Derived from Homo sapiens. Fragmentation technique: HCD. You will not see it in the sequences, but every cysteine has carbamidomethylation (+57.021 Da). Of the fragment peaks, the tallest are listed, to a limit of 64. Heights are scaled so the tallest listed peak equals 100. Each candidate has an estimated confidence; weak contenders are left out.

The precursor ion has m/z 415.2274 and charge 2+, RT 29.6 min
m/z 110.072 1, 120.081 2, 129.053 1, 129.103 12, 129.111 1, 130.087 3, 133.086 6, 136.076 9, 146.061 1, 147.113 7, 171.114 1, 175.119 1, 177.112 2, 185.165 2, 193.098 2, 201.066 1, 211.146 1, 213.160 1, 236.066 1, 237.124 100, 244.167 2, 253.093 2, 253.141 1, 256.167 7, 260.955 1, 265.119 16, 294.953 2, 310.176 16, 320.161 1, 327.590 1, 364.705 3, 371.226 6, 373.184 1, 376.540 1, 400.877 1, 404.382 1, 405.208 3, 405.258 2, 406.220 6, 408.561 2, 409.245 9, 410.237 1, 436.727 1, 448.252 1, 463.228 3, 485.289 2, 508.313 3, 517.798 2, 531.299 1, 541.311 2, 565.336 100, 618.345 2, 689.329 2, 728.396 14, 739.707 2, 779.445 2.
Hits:
  TYGVVYK	near certain
Modifications: none
Formula: C40H60N8O11
Calculated monoisotopic mass: 828.4382 Da
Error: +2.5 ppm
Explained intensity: 81%
Bonds covered: 6 of 6
Precursor neutral mass: 828.440 Da
Order not shown by the fragments: none
Fragment assignments:
m/z 129.103: y1-18
m/z 130.087: y1-17
m/z 136.076: Y immonium
m/z 147.113: y1
m/z 237.124: a2
m/z 256.167: int. GVV
m/z 265.119: b2
m/z 310.176: y2
m/z 320.161: int. YGV
m/z 364.705: y6(2+)
m/z 406.220: prec-18(2+)
m/z 409.245: y3
m/z 508.313: y4
m/z 565.336: y5
m/z 728.396: y6